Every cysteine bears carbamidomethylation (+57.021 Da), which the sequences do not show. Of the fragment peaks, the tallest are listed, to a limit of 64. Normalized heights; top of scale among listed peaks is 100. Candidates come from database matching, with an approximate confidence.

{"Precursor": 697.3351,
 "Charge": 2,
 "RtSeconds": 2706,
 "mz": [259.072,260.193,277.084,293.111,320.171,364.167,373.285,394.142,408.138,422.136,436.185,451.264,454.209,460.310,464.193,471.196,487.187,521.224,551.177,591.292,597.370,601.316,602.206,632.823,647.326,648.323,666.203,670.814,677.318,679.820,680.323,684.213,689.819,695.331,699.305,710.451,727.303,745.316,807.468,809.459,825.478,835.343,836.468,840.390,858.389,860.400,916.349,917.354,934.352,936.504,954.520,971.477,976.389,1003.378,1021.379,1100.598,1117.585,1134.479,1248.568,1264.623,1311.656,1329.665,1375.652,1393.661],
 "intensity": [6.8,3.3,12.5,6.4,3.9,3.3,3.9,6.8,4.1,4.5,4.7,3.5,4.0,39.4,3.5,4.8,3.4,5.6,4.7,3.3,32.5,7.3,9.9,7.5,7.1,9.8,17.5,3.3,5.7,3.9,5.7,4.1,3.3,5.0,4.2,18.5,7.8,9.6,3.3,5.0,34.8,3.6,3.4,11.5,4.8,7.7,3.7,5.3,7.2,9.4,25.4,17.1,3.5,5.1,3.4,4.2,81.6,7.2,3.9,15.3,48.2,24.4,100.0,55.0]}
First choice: EM[Oxidation]YEDIHSLIK (0.99)
Molecular formula: C61H96N14O21S; Theoretical neutral mass: 1392.6595 Da; Precursor error: -2.8 ppm; Bonds covered: 9 of 10; Measured neutral mass: 1392.656 Da
Marked peaks: y2 at 260.193 | y3 at 373.285 | y4 at 460.310 | y5 at 597.370 | y6 at 710.451 | y7 at 825.478 | y8 at 954.520 | y9 at 1117.585 | y10 at 1264.623 | y10(2+) at 632.823 | b2 at 277.084 | b5 at 684.213 | b7 at 934.352 | b8 at 1021.379 | b9 at 1134.479 | y7-H2O at 807.468 | y8-H2O at 936.504 | b2-H2O at 259.072 | b3-H2O at 422.136 | b4-H2O at 551.177 | b5-H2O at 666.203 | b7-H2O at 916.349 | b8-H2O at 1003.378 | p at 1393.661 | internal-YE at 293.111 | internal-YED at 408.138 | internal-IHSL at 451.264 | internal-YEDI at 521.224

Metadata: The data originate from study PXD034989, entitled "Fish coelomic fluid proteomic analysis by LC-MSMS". Proteins were digested with trypsin. Recorded on timsTOF Pro.